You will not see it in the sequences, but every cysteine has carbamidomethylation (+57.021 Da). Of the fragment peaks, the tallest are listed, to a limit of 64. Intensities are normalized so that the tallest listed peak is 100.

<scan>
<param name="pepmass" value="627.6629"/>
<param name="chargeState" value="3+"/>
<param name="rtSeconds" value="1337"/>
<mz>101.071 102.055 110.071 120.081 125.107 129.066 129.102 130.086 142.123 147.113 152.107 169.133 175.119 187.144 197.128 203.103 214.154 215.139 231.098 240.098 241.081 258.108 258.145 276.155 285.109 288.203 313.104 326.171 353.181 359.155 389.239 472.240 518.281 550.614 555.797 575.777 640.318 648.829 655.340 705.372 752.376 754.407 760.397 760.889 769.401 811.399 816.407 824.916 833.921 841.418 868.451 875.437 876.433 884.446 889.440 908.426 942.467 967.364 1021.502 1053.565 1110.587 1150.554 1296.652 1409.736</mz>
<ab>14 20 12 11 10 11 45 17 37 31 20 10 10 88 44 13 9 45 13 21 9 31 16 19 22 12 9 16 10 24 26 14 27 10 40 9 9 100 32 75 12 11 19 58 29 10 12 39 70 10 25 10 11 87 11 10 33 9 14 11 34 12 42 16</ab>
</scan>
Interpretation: LTEQLGEGGKNVHELEK
Confidence: 99%
Modifications: none
Elemental formula: C80H133N23O29
Calculated monoisotopic mass: 1879.9640 Da
Mass error: +1.5 ppm
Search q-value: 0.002
From protein: Myosin-6 (MYH6, P13533)
Species: Homo sapiens
Measured neutral mass: 1879.967 Da
Specificity: one end was not made by the enzyme
Annotated peaks:
648.829: y12²⁺
187.144: a2
884.446: y16²⁺
705.372: y13²⁺
833.921: y15²⁺
760.889: y14-NH3²⁺
215.139: b2
129.102: y1-H2O
197.128: b2-H2O
1296.652: y12
555.797: y10²⁺
824.916: y15-H2O²⁺
1110.587: y10
655.340: y5
258.108: internal EQ
147.113: y1
769.401: y14²⁺
518.281: y4
389.239: y3
868.451: y7
359.155: internal TEQ
240.098: internal EQ-H2O
102.055: imm. E
276.155: y2
760.397: y14-H2O²⁺
130.086: y1-NH3
326.171: b3-H2O
1409.736: y13
258.145: y2-H2O
472.240: b4
101.071: imm. Q
203.103: internal TE-CO
231.098: internal TE
110.071: imm. H
1053.565: y9
754.407: y6
875.437: y16-H2O²⁺
640.318: y12-NH3²⁺

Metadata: Derived from Homo sapiens. Sample conditions: material: right atrium biopsy; clinical group: mitral valve regurgitation; fraction: 5. Protein cleavage by trypsin. The peptide ions were fragmented by HCD; the mass spectrometer was Q Exactive.